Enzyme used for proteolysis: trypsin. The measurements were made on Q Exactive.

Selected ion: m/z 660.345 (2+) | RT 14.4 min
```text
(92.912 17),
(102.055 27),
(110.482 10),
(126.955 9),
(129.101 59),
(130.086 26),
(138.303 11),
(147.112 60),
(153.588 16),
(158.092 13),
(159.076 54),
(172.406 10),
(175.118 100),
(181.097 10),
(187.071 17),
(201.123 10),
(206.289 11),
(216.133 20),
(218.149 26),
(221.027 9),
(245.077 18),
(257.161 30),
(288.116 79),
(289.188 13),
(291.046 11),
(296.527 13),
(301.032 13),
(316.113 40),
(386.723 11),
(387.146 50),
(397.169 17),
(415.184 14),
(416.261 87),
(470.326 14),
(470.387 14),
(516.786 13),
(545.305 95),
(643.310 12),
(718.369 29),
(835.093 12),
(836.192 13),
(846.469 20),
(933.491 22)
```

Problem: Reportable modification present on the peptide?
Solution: Modifications to report: none.

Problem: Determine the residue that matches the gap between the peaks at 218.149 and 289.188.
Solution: A residue mass of 71.037, that of alanine (A), matches the observed gap of 71.039.

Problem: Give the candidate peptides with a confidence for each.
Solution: TGEVSKSDLNAAK
Confidence: 90%

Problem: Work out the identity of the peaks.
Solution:
ion	m/z
Imm-E	102.055
y1-H2O	129.101
y1-NH3	130.086
y1	147.112
b2	159.076
y2-NH3	201.123
y2	218.149
b3	288.116
y3	289.188
y10(2+)	516.786
y7	718.369
y8	846.469
y9	933.491

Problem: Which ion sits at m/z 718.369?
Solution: The m/z 718.369 peak is y7, meaning the last 7 residues (SDLNAAK), charge 1+.

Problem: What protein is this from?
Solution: UDP-glucose/GDP-mannose dehydrogenase family protein (NITMOv2_3370, A0A0K2GGL3), residues 51 to 63.

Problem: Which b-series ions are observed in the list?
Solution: b2 and b3.